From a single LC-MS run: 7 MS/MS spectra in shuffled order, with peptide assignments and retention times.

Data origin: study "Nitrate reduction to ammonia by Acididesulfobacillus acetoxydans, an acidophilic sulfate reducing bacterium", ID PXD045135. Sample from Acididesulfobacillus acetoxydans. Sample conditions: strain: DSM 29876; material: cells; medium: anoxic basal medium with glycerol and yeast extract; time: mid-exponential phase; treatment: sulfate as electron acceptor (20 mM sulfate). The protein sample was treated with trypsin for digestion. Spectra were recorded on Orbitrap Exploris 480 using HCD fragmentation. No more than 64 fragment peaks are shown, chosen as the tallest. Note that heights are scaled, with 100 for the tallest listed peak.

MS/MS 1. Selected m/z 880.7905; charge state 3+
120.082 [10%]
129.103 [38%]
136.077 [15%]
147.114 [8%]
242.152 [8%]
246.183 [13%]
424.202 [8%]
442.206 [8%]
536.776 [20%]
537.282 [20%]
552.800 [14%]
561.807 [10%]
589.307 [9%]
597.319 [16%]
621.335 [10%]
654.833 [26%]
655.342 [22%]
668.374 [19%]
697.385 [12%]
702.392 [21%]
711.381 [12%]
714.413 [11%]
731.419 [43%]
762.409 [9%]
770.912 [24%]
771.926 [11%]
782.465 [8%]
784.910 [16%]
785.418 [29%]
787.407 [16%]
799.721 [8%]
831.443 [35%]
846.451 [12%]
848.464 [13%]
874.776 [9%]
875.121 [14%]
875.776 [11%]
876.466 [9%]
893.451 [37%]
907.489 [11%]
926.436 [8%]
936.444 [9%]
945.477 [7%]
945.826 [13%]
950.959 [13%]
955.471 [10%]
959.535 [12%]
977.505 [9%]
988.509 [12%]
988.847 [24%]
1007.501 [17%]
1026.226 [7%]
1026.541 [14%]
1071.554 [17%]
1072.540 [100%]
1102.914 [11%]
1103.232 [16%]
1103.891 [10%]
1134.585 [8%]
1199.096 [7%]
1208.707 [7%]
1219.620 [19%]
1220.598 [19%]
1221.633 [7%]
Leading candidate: TRSPFLEKYADLFPEDPMKEVK, very strong, 99%
Annotation: F immonium = 120.082 | y1-18 = 129.103 | Y immonium = 136.077 | y1 = 147.114 | y2 = 246.183 | y9^2+ = 536.776 | y9^2+ isotope = 537.282 | b9-18^2+ = 552.800 | b9^2+ = 561.807 | b5 = 589.307 | b10^2+ = 597.319 | b11^2+ = 654.833 | b6 = 702.392 | b12^2+ = 711.381 | y6 = 731.419 | b13^2+ = 784.910 | b13^2+ isotope = 785.418 | b7 = 831.443 | y7 = 846.451 | prec-18^3+ = 874.776 | prec-17^3+ = 875.121 | b16^2+ = 955.471 | b8 = 959.535 | y17^2+ = 1026.541 | y9 = 1072.540 | y10 = 1219.620
tR = 33.8 min

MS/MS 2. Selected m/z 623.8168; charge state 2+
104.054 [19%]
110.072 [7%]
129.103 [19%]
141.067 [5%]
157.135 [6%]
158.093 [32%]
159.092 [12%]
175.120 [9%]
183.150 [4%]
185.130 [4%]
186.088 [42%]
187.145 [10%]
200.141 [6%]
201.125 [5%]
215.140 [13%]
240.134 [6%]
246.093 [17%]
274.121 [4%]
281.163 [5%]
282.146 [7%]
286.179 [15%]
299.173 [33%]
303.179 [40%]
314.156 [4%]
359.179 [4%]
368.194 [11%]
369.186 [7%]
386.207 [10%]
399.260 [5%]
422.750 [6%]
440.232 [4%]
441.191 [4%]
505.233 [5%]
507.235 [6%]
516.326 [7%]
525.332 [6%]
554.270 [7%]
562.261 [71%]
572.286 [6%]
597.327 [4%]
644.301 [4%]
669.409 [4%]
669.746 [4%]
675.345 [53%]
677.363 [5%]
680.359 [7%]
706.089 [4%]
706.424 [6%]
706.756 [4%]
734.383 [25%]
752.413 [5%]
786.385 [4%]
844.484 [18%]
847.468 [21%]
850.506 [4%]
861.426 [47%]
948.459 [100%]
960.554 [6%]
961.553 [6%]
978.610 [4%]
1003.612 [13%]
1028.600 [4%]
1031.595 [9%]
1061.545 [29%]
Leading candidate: NALSWIGSDQR, very strong, 99%
Annotation: internal-AL-28 = 157.135 | a2 = 158.093 | W immonium = 159.092 | y1 = 175.120 | internal-AL = 185.130 | b2 = 186.088 | internal-LS = 201.125 | internal-SW = 274.121 | b3-18 = 281.163 | b3-17 = 282.146 | b3 = 299.173 | y2 = 303.179 | b4-18 = 368.194 | b4 = 386.207 | b5-18 = 554.270 | y5 = 562.261 | b5 = 572.286 | y6 = 675.345 | y7 = 861.426 | y8 = 948.459 | y9 = 1061.545
Probable co-eluting peptide: TLAILGSTGSIGR (2+, m/z 623.37): b2 = 215.140 | b3 = 286.179 | b4 = 399.260 | y7 = 677.363 | y8 = 734.383 | y9 = 847.468 | y10 = 960.554 | y11 = 1031.595
tR = 26.6 min

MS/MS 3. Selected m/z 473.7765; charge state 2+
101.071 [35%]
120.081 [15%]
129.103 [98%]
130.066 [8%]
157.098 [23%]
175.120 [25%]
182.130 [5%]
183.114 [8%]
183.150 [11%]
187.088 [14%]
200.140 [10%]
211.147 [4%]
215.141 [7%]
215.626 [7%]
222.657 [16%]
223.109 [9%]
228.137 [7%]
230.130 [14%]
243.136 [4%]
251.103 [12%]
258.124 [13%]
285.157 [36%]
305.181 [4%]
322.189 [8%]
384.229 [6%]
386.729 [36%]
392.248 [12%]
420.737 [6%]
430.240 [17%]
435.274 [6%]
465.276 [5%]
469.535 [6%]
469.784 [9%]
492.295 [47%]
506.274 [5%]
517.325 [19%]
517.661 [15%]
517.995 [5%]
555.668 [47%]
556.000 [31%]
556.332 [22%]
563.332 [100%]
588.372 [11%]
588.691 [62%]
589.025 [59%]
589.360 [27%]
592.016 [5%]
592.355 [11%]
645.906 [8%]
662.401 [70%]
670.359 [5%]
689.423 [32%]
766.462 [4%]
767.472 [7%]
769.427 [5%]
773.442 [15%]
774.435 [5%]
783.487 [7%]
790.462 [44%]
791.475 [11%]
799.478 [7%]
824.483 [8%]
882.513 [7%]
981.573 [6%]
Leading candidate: GVQVAGLFR, strong, 90%
Annotation: Q immonium = 101.071 | F immonium = 120.081 | a2 = 129.103 | b2 = 157.098 | y1 = 175.120 | internal-VQ-28 = 200.140 | internal-VQ = 228.137 | b3 = 285.157 | y2 = 322.189 | b4 = 384.229 | y3 = 435.274 | y4 = 492.295 | y5 = 563.332 | y6 = 662.401 | y7 = 790.462
tR = 25.8 min

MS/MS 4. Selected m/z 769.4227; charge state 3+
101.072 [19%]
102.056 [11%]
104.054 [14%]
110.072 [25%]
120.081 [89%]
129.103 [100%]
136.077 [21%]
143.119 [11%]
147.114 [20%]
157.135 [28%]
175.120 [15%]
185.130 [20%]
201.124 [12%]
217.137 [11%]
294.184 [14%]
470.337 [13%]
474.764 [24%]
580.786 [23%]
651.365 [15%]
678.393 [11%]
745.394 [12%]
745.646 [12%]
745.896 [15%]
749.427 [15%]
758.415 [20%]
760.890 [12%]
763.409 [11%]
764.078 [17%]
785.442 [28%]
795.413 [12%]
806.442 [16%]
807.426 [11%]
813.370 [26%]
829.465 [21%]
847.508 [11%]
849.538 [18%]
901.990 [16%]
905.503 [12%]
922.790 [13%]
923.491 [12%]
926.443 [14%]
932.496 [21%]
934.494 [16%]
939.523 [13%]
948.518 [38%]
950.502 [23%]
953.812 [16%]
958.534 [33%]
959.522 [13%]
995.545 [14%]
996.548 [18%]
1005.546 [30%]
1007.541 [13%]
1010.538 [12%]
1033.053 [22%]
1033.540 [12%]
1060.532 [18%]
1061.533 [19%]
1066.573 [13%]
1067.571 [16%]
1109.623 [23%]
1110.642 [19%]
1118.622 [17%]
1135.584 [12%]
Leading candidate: KLGDEELFQKLAQGNIDLFK, very strong, 99%
Annotation: Q immonium = 101.072 | E immonium = 102.056 | F immonium = 120.081 | y1-18 = 129.103 | y1 = 147.114 | y2 = 294.184 | b11^2+ = 651.365 | y6 = 749.427 | y7 = 806.442 | b17^2+ = 950.502 | y9 = 1005.546 | y18^2+ = 1033.053 | b9 = 1060.532 | b9 isotope = 1061.533 | y10 = 1118.622
tR = 38.7 min

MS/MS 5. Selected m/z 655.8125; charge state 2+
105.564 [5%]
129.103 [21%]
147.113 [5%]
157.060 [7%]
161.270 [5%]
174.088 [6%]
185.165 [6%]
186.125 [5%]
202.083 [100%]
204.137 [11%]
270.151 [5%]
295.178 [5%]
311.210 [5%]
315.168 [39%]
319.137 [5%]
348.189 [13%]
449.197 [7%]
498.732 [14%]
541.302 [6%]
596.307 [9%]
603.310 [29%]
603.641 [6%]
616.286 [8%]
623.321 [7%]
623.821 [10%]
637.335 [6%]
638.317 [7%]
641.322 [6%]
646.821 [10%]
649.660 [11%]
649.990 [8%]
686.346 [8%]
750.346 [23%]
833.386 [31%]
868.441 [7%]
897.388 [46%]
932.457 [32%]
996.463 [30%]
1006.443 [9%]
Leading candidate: SNIVM[Oxidation]M[Oxidation]GPTGSGK, very strong, 99%
Annotation: y1-18 = 129.103 | y1 = 147.113 | a2 = 174.088 | y2-18 = 186.125 | b2 = 202.083 | y2 = 204.137 | b3 = 315.168 | y4 = 348.189 | y9^2+ = 449.197 | y10^2+ = 498.732 | y7 = 603.310 | y8-64 = 686.346 | y8 = 750.346 | y9-64 = 833.386 | y9 = 897.388 | y10-64 = 932.457 | y10 = 996.463
tR = 8.3 min

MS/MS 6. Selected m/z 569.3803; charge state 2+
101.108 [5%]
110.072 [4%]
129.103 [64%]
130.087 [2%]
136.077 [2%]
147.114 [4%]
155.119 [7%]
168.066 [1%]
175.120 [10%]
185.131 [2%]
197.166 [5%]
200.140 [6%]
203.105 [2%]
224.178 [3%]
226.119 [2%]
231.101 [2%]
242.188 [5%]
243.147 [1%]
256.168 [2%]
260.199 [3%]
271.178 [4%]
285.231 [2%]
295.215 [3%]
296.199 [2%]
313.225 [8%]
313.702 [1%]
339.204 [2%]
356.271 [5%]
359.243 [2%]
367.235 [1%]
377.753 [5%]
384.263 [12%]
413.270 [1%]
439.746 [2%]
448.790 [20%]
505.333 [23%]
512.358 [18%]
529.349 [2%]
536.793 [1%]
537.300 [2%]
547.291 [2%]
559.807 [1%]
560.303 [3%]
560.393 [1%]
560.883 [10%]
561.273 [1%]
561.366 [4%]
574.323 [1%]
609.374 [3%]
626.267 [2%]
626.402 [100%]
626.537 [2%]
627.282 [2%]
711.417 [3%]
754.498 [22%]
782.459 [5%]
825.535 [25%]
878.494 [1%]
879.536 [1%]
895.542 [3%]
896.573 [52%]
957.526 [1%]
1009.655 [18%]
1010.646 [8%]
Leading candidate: KLAAKPAVALR, very strong, 99%
Annotation: a1 = 101.108 | y1 = 175.120 | internal-LA = 185.131 | internal-AK = 200.140 | b2-18 = 224.178 | b2 = 242.188 | internal-LAA = 256.168 | y2-17 = 271.178 | a3 = 285.231 | b3-18 = 295.215 | b3-17 = 296.199 | b3 = 313.225 | y6^2+ = 313.702 | internal-PAVA = 339.204 | y3 = 359.243 | b4-17 = 367.235 | y7^2+ = 377.753 | b4 = 384.263 | y8^2+ = 413.270 | y9^2+ = 448.790 | y10^2+ = 505.333 | b5 = 512.358 | y5 = 529.349 | y6-17 = 609.374 | y6 = 626.402 | y7 = 754.498 | y8 = 825.535 | y9 = 896.573 | y10 = 1009.655
Probable co-eluting peptide: KNIASGVAHIK (2+, m/z 569.34): y1 = 147.114 | b2 = 243.147 | y2 = 260.199 | y7 = 711.417 | y8 = 782.459 | b9 = 878.494 | y9 = 895.542
tR = 8.3 min

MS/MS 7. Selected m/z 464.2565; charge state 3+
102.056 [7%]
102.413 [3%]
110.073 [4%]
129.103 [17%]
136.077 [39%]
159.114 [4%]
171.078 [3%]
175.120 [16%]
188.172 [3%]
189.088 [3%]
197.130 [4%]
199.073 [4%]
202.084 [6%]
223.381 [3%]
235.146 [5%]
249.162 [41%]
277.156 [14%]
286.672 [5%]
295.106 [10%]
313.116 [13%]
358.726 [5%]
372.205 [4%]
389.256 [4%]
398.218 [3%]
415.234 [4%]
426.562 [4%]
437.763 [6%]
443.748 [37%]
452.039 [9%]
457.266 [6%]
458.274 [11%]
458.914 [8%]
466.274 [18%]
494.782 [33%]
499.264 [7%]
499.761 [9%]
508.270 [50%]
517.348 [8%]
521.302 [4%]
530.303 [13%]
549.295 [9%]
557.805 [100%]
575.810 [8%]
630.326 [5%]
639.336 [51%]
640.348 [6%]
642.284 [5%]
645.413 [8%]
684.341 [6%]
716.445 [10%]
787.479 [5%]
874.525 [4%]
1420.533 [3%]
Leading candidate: LYVEGKESPGRR, very strong, 99%
Annotation: E immonium = 102.056 | Y immonium = 136.077 | y1 = 175.120 | a2 = 249.162 | b2 = 277.156 | y10^3+ = 372.205 | internal-SPGR = 398.218 | y7^2+ = 415.234 | y11^3+ = 426.562 | y8^2+ = 443.748 | y9-18^2+ = 499.264 | y9-17^2+ = 499.761 | y9^2+ = 508.270 | y10-17^2+ = 549.295 | y10^2+ = 557.805 | y11-18^2+ = 630.326 | y11^2+ = 639.336 | y6-17 = 684.341
tR = 6.4 min